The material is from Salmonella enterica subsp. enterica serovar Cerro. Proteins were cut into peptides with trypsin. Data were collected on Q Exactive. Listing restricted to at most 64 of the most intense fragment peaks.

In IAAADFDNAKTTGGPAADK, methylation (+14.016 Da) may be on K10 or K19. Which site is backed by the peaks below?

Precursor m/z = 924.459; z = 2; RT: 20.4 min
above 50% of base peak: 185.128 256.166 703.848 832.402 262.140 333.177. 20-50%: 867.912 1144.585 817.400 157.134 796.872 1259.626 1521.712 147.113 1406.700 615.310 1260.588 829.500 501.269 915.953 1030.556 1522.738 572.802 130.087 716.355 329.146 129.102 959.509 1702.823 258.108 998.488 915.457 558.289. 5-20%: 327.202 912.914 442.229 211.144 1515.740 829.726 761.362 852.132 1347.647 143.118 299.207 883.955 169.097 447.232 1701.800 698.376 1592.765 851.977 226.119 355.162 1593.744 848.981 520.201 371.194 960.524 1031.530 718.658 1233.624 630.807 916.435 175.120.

Judged by y2 at 262.140, y3 at 333.177 and y9 at 817.400, the fit is to K10 and not to K19. Position of the modification: K10. Written out: IAAADFDNAK[Methyl]TTGGPAADK.

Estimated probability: 90%
Annotated peaks: {"147.113": "y1", "262.140": "y2", "333.177": "y3", "501.269": "y5", "558.289": "y6", "615.310": "y7", "716.355": "y8", "817.400": "y9", "959.509": "y10", "1030.556": "y11", "1144.585": "y12", "572.802": "y12 2+", "1259.626": "y13", "1406.700": "y14", "703.848": "y14 2+", "1521.712": "y15", "761.362": "y15 2+", "1592.765": "y16", "796.872": "y16 2+", "832.402": "y17 2+", "867.912": "y18 2+", "185.128": "b2", "256.166": "b3", "327.202": "b4", "442.229": "b5", "1031.530": "b10", "1233.624": "b12", "1347.647": "b14", "1515.740": "b16", "1701.800": "b18", "129.102": "y1-H2O", "130.087": "y1-NH3", "157.134": "a2", "299.207": "a4", "915.457": "prec-H2O 2+", "915.953": "prec-NH3 2+", "169.097": "internal PA", "226.119": "internal GPA", "258.108": "internal AAD", "329.146": "internal AAAD", "355.162": "internal PAAD"}